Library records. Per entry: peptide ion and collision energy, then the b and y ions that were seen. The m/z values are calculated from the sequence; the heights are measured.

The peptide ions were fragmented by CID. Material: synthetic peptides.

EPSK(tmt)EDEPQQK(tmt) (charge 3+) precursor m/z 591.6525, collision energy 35
227.103 4 b2
316.700 4 y3++
336.200 1 b4++
365.226 100 y4++
376.276 27 y1
400.721 1 b5++
429.748 6 y5++
458.235 10 b6++
487.261 6 y6++
504.334 32 y2
522.756 6 b7++
551.783 8 y7++
571.282 5 b8++
632.393 8 y3
635.312 4 b9++
671.393 2 b4
699.341 3 b10++
729.446 26 y4
730.411 10 y8++
800.435 7 b5
822.454 2 y10++
858.488 3 y5
915.462 5 b6
973.515 2 y6
1044.505 14 b7

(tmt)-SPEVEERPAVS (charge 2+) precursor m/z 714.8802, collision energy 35
317.202 39 b1
373.208 7 y4
414.255 2 b2
529.309 88 y5
543.298 31 b3
577.306 3 b8++
612.825 26 b9++
642.366 22 b4
658.352 81 y6
662.359 100 b10++
771.409 89 b5
787.394 7 y7
886.463 22 y8
900.451 26 b6
1015.505 5 y9
1056.552 5 b7
1112.558 68 y10
1153.605 2 b8
1224.642 1 b9

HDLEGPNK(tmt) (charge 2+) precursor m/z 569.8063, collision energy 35
248.114 4 b4++
253.093 43 b2
322.700 2 y4++
366.177 16 b3
376.276 76 y1
382.172 25 b7++
387.221 4 y5++
443.763 6 y6++
490.319 64 y2
495.220 63 b4
501.277 5 y7++
552.241 77 b5
587.371 41 y3
644.393 100 y4
649.294 2 b6
763.337 4 b7
773.435 42 y5
886.520 51 y6
1001.547 13 y7

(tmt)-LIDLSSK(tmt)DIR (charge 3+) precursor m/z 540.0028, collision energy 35
175.119 3 y1
288.203 43 y2
343.254 2 b1
456.338 1 b2
524.322 16 y7++
571.365 18 b3
608.389 1 b7++
665.903 100 b8++
722.445 5 b9++
760.488 8 y4

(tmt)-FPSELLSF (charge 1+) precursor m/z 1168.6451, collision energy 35
377.239 18 b1
474.291 2 b2
561.323 6 b3
690.366 63 b4
792.414 25 y7
803.450 82 b5
916.534 100 b6
1003.566 60 b7

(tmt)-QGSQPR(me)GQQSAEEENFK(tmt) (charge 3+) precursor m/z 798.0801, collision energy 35
358.229 14 b1
376.276 22 y1
415.250 6 b2
449.259 8 b6++
477.770 2 b7++
502.282 11 b3
523.344 24 y2
541.799 6 b8++
591.796 5 y8++
605.828 12 b9++
630.341 61 b4
637.387 42 y3
649.344 8 b10++
655.825 1 y9++
684.863 10 b11++
719.854 2 y10++
727.394 4 b5
748.365 10 y11++
749.384 40 b12++
766.430 48 y4
813.905 40 b13++
833.423 2 y12++
878.427 53 b14++
881.950 19 y13++
895.472 35 y5
897.510 5 b6
935.448 44 b15++
945.979 3 y14++
954.532 2 b7
989.495 15 y15++
1008.982 35 b16++
1018.006 100 y16++
1024.515 19 y6
1082.590 38 b8
1095.552 18 y7
1182.584 15 y8
1210.649 2 b9
1297.681 1 b10
1310.643 3 y9
1368.718 1 b11
1438.701 2 y10
1495.723 8 y11
1497.761 4 b12
1626.803 2 b13
1755.846 1 b14

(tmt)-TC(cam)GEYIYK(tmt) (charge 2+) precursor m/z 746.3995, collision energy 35
331.218 21 b1
376.276 58 y1
491.249 20 b2
539.339 100 y2
548.270 12 b3
652.423 38 y3
677.313 74 b4
815.486 69 y4
840.376 50 b5
944.529 10 y5
953.460 68 b6
1001.551 31 y6
1116.523 40 b7
1161.581 41 y7

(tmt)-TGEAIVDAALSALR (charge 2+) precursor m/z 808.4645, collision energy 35
331.218 4 b1
351.219 2 y7++
388.239 2 b2
446.272 2 y4
458.267 3 y9++
517.282 21 b3
559.356 2 y5
588.319 16 b4
630.393 3 y6
701.430 100 y7
800.472 7 b6
816.457 7 y8
915.526 77 y9
986.536 5 b8
1028.610 9 y10
1057.573 10 b9
1099.647 20 y11
1170.657 6 b10
1228.690 2 y12
1257.689 3 b11
1285.711 12 y13
1328.726 1 b12
1441.810 5 b13

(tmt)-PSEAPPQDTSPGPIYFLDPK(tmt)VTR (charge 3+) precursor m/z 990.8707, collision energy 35
414.255 6 b2
415.276 100 y5++
472.790 3 y6++
529.332 3 y7++
543.298 21 b3
602.866 3 y8++
614.335 35 b4
684.398 3 y9++
711.387 4 b5
732.493 1 y4
740.940 2 y10++
789.466 12 y11++
808.440 1 b6
817.977 3 y12++
829.546 46 y5
866.503 50 y13++
910.019 3 y14++
936.499 12 b7
944.573 6 y6
960.543 24 y15++
1018.057 1 y16++
1051.526 21 b8
1057.657 6 y7
1082.086 2 y17++
1130.612 5 y18++
1152.573 6 b9
1179.139 32 y19++
1204.725 10 y8
1214.657 15 y20++
1239.605 29 b10
1298.689 6 b20++
1336.658 1 b11
1348.223 2 b21++
1367.788 10 y9
1393.680 5 b12
1398.747 5 b22++
1577.925 4 y11
1603.817 2 b14
1634.947 3 y12
1732.000 9 y13
1913.948 1 b16

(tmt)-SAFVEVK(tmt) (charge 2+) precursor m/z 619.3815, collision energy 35
317.202 33 b1
376.276 91 y1
388.239 51 b2
475.344 91 y2
535.308 70 b3
604.387 83 y3
634.376 48 b4
703.455 62 y4
763.419 100 b5
850.524 60 y5
862.487 47 b6
921.561 45 y6

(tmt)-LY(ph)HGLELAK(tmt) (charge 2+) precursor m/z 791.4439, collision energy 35
343.254 35 b1
345.223 6 y4++
376.276 86 y1
430.276 1 y6++
447.313 53 y2
498.806 2 y7++
511.749 2 b6++
560.397 100 y3
568.291 5 b7++
586.284 43 b2
603.810 8 b8++
620.320 13 y8++
689.440 61 y4
723.343 52 b3
780.364 19 b4
802.524 20 y5
859.545 86 y6
893.448 42 b5
996.604 53 y7
1022.491 92 b6
1135.575 59 b7
1206.612 67 b8
1239.634 25 y8

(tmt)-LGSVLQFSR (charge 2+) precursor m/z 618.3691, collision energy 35
175.119 3 y1
262.151 3 y2
343.254 27 b1
375.219 1 y6++
400.276 11 b2
409.219 7 y3
487.308 26 b3
537.278 9 y4
586.376 71 b4
650.362 17 y5
699.460 53 b5
749.430 14 y6
827.519 82 b6
836.462 15 y7
893.484 100 y8
974.587 23 b7
1061.619 24 b8